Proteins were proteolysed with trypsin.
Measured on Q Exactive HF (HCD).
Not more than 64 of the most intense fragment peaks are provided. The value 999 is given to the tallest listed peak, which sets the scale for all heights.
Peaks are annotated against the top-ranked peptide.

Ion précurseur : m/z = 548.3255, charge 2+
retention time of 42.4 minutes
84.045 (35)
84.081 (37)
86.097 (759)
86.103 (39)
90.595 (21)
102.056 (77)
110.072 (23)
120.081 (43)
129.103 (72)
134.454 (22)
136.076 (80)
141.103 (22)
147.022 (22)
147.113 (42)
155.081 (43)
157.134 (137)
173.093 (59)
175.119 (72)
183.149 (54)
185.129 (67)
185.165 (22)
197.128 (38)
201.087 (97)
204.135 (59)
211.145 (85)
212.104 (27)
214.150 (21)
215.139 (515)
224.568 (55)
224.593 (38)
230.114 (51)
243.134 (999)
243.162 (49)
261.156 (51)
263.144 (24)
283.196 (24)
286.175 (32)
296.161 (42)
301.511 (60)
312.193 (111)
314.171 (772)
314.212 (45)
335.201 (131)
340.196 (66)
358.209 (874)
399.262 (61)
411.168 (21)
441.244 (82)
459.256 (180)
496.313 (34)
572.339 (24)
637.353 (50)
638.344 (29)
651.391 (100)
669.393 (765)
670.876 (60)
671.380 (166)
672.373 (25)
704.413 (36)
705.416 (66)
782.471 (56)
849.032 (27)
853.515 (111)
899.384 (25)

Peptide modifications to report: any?
No, none to report.

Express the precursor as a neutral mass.
Using (m/z − 1.00728) × 2, the mass is 1094.636 Da.

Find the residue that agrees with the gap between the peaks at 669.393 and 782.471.
With a residue mass of 113.084, leucine or isoleucine (L/I) matches the gap of 113.078.

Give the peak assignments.
84.045,immonium E-H2O
84.081,immonium K-NH3
86.097,immonium L/I
102.056,immonium E
129.103,y1-H2O
147.113,y1
155.081,int PG
157.134,int AL-CO
173.093,int EA-CO
183.149,int LP-CO
185.129,int AL
201.087,int EA
204.135,y2
211.145,int LP
212.104,int PGG
215.139,a2
243.134,b2
261.156,y3
286.175,a3
296.161,b3-H2O
312.193,int PLT
314.171,b3
335.201,y7(2+)
340.196,y4-H2O
358.209,y4
441.244,y5-H2O
459.256,y5
572.339,y6
669.393,y7
782.471,y8
853.515,y9

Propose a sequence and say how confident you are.
LEALPLTPGGK (99%)

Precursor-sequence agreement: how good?
Expected m/z 548.3241; deviation +2.6 ppm.